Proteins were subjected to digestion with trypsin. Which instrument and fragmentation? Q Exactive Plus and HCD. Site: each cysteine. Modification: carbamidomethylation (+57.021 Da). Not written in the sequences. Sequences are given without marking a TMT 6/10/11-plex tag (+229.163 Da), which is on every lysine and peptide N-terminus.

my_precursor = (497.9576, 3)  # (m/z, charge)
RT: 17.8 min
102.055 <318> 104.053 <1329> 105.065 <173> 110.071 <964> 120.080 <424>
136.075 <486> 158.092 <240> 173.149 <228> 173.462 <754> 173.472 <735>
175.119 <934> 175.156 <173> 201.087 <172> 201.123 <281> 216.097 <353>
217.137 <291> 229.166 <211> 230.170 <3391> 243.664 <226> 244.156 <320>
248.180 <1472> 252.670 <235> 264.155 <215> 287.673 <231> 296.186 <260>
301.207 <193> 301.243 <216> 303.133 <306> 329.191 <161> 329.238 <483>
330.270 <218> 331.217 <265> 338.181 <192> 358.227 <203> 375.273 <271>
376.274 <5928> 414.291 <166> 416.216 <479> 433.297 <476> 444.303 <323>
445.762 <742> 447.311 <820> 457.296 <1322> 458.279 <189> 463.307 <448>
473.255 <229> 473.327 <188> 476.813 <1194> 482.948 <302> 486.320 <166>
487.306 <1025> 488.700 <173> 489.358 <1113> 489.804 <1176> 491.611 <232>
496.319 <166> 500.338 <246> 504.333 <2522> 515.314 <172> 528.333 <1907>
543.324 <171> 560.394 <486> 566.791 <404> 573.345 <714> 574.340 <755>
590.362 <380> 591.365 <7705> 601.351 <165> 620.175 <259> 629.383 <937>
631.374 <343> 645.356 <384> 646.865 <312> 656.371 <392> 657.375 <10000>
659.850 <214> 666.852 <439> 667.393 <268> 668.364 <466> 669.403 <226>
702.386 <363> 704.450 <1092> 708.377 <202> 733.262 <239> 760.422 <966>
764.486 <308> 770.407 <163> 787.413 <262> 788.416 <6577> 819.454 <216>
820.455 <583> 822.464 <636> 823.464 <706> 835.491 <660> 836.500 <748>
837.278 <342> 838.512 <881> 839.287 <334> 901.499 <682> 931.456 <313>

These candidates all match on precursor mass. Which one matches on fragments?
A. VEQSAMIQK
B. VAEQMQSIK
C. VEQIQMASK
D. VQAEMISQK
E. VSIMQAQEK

Best fit: D

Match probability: 0.99
Peak labels: 102.055 immonium E, 104.053 immonium M, 201.087 internal-AE, 201.123 internal-IS, 216.097 internal-SQ, 230.170 cleaved tag, 244.156 y2-NH3++, 252.670 y2++, 287.673 y3-NH3++, 296.186 y3++, 301.243 a1, 329.238 b1, 376.274 y1, 457.296 b2, 486.320 y2-H2O, 487.306 y2-NH3, 500.338 a3, 504.333 y2, 528.333 b3, 574.340 y3-NH3, 591.365 y3, 629.383 a4, 657.375 b4, 704.450 y4, 760.422 a5, 770.407 b5-H2O, 788.416 b5, 835.491 y5, 901.499 b6